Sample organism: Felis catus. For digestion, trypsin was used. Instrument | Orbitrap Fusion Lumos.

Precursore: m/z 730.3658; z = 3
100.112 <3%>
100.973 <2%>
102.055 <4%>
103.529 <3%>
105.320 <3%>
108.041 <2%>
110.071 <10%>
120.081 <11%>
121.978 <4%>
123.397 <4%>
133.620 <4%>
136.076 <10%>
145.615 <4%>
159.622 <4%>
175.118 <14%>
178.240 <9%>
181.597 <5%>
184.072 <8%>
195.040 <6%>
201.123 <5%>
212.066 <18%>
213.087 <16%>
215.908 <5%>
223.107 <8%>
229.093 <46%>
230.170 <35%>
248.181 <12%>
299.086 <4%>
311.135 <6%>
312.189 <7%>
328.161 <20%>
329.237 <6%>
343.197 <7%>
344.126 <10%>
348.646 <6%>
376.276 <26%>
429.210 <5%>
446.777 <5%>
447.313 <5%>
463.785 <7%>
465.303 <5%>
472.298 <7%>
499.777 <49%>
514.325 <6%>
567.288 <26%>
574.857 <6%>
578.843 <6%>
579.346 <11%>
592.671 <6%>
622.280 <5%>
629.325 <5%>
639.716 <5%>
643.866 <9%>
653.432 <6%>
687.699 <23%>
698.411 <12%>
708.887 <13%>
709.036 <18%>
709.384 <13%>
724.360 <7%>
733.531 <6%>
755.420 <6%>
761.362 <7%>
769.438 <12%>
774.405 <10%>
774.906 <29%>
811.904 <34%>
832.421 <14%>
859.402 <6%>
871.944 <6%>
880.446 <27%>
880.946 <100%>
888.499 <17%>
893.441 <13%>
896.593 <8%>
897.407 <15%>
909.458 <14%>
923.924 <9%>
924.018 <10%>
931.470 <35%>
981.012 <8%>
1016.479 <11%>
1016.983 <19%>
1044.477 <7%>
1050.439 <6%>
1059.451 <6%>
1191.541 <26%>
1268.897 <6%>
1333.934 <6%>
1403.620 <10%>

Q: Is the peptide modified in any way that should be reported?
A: Reportable modification: yes; a TMT 6/10/11-plex tag on the N-terminus.

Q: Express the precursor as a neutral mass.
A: 2188.076 Da, calculated as (m/z − 1.00728) × 3.

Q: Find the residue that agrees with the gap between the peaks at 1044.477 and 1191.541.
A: The residue mass of phenylalanine (F) is 147.068, which matches the gap of 147.064.

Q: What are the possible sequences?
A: (+229.16)-LEASRPDFFSQDYQTR
Confidence: 0.99

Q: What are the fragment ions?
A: {"b7++": 499.777, "tag ion": 230.170, "b12++": 811.904, "y4": 567.288, "y9": 1191.541, "y7": 897.407, "y1": 175.118, "b13++": 893.441, "b5-NH3": 769.438, "imm. F": 120.081, "imm. Y": 136.076, "y11": 1403.620, "y15++": 923.924, "b2": 472.298, "parent-H2O+++": 724.360, "y8": 1044.477, "y14++": 859.402, "imm. E": 102.055}

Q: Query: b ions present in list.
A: b2, b7, b12 and b13.